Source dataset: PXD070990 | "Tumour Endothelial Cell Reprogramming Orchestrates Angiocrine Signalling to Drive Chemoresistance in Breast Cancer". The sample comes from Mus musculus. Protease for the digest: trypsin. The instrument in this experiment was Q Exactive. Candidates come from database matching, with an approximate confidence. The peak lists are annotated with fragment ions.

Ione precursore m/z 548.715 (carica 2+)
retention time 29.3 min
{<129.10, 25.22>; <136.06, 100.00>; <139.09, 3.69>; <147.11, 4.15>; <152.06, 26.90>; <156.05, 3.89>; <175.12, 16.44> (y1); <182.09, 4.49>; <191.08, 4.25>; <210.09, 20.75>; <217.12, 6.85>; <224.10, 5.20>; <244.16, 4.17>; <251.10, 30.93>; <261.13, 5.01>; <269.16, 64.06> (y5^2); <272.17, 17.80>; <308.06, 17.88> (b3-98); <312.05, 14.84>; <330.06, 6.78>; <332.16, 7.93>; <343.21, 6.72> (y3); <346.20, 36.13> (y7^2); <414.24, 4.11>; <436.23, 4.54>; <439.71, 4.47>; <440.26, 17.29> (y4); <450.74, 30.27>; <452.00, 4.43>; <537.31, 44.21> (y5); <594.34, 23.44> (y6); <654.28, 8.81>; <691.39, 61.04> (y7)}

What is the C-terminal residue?
Arginine, i.e. R.

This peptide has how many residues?
Peptide length = 10 residues.

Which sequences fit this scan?
S[Phospho]AS[Phospho]PGPPPAR (confidence 0.99)

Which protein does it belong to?
Splicing factor, arginine/serine-rich 19 (Scaf1, Q5U4C3), residues 491 to 500.